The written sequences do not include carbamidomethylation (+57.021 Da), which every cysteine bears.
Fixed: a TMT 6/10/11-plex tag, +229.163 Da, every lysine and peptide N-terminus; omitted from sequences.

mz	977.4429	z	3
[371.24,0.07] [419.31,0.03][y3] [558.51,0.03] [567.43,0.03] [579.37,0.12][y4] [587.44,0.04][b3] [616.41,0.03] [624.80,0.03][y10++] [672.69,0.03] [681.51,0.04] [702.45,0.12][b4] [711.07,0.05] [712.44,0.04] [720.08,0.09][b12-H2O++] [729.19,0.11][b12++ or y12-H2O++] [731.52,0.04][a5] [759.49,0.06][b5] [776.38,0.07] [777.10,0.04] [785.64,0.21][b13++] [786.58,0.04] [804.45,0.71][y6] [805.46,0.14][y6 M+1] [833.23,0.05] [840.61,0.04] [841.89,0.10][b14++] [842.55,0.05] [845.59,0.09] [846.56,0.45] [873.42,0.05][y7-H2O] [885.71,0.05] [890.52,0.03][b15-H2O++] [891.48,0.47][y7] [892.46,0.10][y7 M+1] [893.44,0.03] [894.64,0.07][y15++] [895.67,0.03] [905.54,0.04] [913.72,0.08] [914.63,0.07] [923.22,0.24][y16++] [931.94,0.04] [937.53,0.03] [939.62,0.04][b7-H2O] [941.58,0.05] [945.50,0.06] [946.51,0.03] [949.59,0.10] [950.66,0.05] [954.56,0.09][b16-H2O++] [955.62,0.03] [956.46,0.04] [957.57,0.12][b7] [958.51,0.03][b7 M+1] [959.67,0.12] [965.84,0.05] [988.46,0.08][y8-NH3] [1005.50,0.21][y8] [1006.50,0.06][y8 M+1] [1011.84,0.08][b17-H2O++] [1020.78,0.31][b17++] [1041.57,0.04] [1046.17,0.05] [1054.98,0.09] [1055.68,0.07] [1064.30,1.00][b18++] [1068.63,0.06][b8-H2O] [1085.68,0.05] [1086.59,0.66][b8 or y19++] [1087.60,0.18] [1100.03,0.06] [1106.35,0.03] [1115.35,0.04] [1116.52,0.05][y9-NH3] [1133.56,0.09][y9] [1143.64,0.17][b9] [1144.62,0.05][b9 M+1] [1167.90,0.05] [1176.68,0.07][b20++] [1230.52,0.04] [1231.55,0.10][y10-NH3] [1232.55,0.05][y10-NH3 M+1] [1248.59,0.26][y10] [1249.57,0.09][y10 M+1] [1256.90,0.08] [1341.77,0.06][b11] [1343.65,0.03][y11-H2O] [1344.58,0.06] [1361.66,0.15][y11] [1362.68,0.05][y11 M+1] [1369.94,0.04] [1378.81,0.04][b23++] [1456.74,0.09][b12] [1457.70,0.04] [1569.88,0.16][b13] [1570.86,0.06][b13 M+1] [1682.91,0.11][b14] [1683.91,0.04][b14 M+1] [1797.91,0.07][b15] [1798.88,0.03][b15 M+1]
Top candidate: VEEDGPTEGPTDILDQNSPQCEDR
Confidence: 0.99
Mods: only the fixed ones
Formula: C116[13C]4H189N32[15N]O50S
Theoretical neutral mass: 2929.3086 Da
Error: -0.6 ppm
Explained intensity: 71%
Bond coverage: 17 of 23
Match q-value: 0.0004
Organism: Mus musculus
Neutral mass: 2929.307 Da

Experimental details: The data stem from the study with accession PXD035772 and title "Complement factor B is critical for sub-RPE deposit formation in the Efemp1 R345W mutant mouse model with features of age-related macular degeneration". The sample originates from Mus musculus. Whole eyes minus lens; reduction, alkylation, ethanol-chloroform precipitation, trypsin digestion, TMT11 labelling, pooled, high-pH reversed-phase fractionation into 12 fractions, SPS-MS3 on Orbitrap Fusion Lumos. Digestion of the proteins employed trypsin. Mass spectrometer Orbitrap Fusion Lumos, fragmentation CID. Fragment tolerance: 0.5 m/z.